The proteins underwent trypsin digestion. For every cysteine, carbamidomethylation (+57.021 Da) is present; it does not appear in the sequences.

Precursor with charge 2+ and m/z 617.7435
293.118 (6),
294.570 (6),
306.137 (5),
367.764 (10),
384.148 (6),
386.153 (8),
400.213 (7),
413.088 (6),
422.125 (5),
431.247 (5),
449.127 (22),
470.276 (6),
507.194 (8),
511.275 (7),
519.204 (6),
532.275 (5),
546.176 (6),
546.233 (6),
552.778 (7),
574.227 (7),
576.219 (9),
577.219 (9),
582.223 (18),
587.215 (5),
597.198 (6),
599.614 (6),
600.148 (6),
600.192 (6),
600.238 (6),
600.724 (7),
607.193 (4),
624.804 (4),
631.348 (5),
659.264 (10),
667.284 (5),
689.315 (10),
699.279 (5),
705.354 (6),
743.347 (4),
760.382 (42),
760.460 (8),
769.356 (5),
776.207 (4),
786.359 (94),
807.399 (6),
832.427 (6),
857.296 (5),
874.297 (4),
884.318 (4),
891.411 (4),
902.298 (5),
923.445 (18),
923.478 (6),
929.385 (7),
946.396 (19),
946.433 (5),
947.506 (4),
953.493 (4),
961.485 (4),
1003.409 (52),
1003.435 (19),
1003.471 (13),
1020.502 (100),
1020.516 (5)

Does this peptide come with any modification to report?
Yes. Modification entry: phosphorylation on Y7.

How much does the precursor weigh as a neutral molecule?
The neutral mass is 1233.472 Da, from (m/z − 1.00728) × 2.

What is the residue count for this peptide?
It has 9 residues.

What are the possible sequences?
ACGCPLY[+79.9663]WK 0.99

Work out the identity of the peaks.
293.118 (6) none,
294.570 (6) none,
306.137 (5) none,
367.764 (10) none,
384.148 (6) none,
386.153 (8) none,
400.213 (7) none,
413.088 (6) none,
422.125 (5) none,
431.247 (5) none,
449.127 (22) b4,
470.276 (6) none,
507.194 (8) none,
511.275 (7) none,
519.204 (6) none,
532.275 (5) none,
546.176 (6) b5,
546.233 (6) none,
552.778 (7) none,
574.227 (7) none,
576.219 (9) y3,
577.219 (9) none,
582.223 (18) y8^2,
587.215 (5) none,
597.198 (6) none,
599.614 (6) none,
600.148 (6) none,
600.192 (6) none,
600.238 (6) none,
600.724 (7) none,
607.193 (4) none,
624.804 (4) none,
631.348 (5) none,
659.264 (10) b6,
667.284 (5) none,
689.315 (10) y4,
699.279 (5) none,
705.354 (6) none,
743.347 (4) none,
760.382 (42) none,
760.460 (8) none,
769.356 (5) none,
776.207 (4) none,
786.359 (94) y5,
807.399 (6) none,
832.427 (6) none,
857.296 (5) none,
874.297 (4) a7,
884.318 (4) none,
891.411 (4) none,
902.298 (5) b7,
923.445 (18) none,
923.478 (6) none,
929.385 (7) none,
946.396 (19) y6,
946.433 (5) none,
947.506 (4) none,
953.493 (4) none,
961.485 (4) none,
1003.409 (52) y7,
1003.435 (19) none,
1003.471 (13) none,
1020.502 (100) none,
1020.516 (5) none